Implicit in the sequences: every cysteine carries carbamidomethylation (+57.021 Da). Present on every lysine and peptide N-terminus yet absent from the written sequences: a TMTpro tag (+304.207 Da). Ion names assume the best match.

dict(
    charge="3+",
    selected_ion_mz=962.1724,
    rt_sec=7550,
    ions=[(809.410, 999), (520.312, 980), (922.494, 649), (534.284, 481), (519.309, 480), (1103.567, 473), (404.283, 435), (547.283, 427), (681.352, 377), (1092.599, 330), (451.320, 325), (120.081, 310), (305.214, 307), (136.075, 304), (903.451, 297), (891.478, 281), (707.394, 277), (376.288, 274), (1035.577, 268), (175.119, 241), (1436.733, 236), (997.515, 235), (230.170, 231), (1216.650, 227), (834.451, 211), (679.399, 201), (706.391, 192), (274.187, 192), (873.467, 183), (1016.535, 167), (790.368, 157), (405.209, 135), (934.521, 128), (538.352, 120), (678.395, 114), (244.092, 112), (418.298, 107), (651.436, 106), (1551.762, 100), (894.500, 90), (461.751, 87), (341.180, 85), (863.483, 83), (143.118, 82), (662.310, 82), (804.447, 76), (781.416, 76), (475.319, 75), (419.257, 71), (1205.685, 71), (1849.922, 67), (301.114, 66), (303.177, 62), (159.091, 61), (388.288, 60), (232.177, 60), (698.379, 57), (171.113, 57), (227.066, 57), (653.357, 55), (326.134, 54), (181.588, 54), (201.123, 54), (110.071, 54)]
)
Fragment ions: 175.119 = y1 +R | 274.187 = y2 +V | 547.283 = y5 +SGE | 662.310 = y6 +D | 790.368 = y7 +Q | 903.451 = y8 +L | 1016.535 = y9 +L | 1103.567 = y10 +S | 1216.650 = y11 +L | 1436.733 = y13 +GY | 1551.762 = y14 +D | 1849.922 = y17 +GIQ | 419.257 = b1 +N | 534.284 = b2 +D | 681.352 = b3 +F | 809.410 = b4 +Q | 922.494 = b5 +L | 1035.577 = b6 +I | 1092.599 = b7 +G | 1205.685 = b8 +I | 653.357 = a3 | 781.416 = a4 | 894.500 = a5 | 143.118 = int(IG-CO) | 171.113 = int(IG) | 201.123 = int(LS) | 244.092 = int(QD) | 301.114 = int(QDG) | 120.081 = immonium F | 136.075 = immonium Y | 305.214 = tag ion
Best hit: NDFQLIGIQDGYLSLLQDSGEVR 0.99
Calculated mass: 2883.4939 Da | Precursor error: +0.5 ppm | Share of listed intensity explained: 56% | Bond coverage: 19 of 22 | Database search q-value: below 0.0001 | From protein: Eukaryotic translation initiation factor 5A-1 (Eif5a, P63242) | Position in protein: 87-109 | Order not fixed by the main ion series: G11-Y12, S19-E21

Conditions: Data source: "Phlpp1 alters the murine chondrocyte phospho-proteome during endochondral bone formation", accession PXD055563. Species of origin: Mus musculus. Experimental condition: material: chondrocytes; extract: total protein (unenriched); fraction: 05. Proteolytic enzyme: trypsin. MS instrument: Orbitrap Fusion Lumos.